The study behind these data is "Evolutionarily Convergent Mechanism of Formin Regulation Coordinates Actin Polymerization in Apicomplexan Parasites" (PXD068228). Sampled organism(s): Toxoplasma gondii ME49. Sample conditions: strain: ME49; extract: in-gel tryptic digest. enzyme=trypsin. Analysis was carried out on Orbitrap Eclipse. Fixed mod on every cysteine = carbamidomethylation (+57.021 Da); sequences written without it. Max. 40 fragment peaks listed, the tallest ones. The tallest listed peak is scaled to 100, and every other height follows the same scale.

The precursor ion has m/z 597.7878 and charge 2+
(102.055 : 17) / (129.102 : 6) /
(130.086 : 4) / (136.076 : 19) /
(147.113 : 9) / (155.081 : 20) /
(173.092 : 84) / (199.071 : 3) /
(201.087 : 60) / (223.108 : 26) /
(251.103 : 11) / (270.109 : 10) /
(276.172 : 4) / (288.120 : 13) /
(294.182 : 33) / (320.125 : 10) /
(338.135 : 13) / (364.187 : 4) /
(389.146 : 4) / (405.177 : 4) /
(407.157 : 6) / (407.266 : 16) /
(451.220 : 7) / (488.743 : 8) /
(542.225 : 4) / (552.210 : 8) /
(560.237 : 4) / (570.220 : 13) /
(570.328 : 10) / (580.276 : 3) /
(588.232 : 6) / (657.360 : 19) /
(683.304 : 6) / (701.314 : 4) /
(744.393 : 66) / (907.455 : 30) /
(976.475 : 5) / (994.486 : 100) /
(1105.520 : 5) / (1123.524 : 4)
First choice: AESYSSYIFK - 99%
Modifications: none
Chemical formula: C56H79N11O18
Monoisotopic mass: 1193.5605 Da
Precursor mass error: +0.5 ppm
Cleavages seen: 9 of 9
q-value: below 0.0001
Order not fixed by the main ion series: none
What each peak is: y1 (147.113); y2 (294.182); y3 (407.266); y4 (570.328); y5 (657.360); y6 (744.393); y7 (907.455); y8 (994.486); y9 (1123.524); b2 (201.087); b3 (288.120); y1-H2O (129.102); y1-NH3 (130.086); y2-H2O (276.172); y6-NH3(2+) (364.187); y8-H2O (976.475); y8-H2O(2+) (488.743); y9-H2O (1105.520); b3-H2O (270.109); a2 (173.092); int(SY-CO) (223.108); int(SY) (251.103); int(SYS-H2O) (320.125); int(SYS) (338.135); int(SSYI) (451.220); Imm-E (102.055); Imm-Y (136.076)